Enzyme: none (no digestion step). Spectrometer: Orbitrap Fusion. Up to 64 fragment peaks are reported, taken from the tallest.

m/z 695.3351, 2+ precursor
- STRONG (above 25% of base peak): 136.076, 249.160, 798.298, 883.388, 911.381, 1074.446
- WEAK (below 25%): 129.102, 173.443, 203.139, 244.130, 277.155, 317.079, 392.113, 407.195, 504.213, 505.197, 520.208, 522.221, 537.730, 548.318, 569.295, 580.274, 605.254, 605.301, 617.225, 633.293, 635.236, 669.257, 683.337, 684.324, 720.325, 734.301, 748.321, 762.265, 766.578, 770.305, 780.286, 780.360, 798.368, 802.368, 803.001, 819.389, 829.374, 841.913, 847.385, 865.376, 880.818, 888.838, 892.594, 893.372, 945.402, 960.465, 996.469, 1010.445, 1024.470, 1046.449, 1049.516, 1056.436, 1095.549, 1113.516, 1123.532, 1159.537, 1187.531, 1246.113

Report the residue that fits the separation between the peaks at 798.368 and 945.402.
Spacing 147.034 -> methionine (M) with oxidation, residue mass 147.035.

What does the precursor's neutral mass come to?
That works out to 1388.656 Da: (m/z − 1.00728) × 2.

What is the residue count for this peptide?
11 amino acid residues.

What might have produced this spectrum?
YIYDKDM(ox)EIIA (confident)

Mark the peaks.
- y(2), 203.139
- y(9), 1113.516
- b(2), 277.155
- b(5), 683.337
- b(6), 798.368
- b(7), 945.402
- b(8), 1074.446
- b(8)^2, 537.730
- b(9), 1187.531
- y(9)-64, 1049.516
- b(6)-18, 780.360
- b(8)-64, 1010.445
- b(8)-18, 1056.436
- b(9)-64, 1123.532
- a(2), 249.160
- a(8), 1046.449
- a(9), 1159.537
- int DK, 244.130
- int DM(ox)E, 392.113
- int YDK, 407.195
- int DM(ox)EI, 505.197
- int KDM(ox)E, 520.208
- int YDKD, 522.221
- imm(Y), 136.076